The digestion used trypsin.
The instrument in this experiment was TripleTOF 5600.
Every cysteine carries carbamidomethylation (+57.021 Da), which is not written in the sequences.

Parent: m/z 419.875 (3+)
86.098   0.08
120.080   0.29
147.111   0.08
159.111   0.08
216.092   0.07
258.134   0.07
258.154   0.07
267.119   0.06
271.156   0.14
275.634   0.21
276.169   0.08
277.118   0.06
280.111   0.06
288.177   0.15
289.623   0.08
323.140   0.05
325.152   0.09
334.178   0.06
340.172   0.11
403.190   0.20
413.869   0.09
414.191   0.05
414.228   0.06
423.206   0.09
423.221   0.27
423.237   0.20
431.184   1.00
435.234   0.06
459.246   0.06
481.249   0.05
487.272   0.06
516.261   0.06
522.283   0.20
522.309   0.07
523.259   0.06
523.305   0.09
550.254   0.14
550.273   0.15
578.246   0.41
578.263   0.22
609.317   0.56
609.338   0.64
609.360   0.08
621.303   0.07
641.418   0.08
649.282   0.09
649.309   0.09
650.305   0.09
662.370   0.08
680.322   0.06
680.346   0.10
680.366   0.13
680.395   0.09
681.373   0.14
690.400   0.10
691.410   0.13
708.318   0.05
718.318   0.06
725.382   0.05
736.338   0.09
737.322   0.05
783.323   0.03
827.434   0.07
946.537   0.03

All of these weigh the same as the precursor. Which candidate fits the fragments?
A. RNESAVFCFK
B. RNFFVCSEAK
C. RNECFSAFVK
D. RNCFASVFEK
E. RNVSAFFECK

Answer: D

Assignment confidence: 0.99
Peak labels: 120.080 (imm(F)) | 147.111 (y1) | 216.092 (b3^2+) | 271.156 (b2) | 277.118 (internal-FE) | 289.623 (b4^2+) | 325.152 (b5^2+) | 403.190 (a3) | 413.869 (precursor-H2O^3+) | 414.191 (precursor-NH3^3+) | 423.221 (y3) | 431.184 (b3) | 522.283 (y4) | 550.254 (a4) | 578.246 (b4) | 609.317 (y5) | 649.282 (b5) | 680.366 (y6) | 718.318 (b6-H2O) | 827.434 (y7)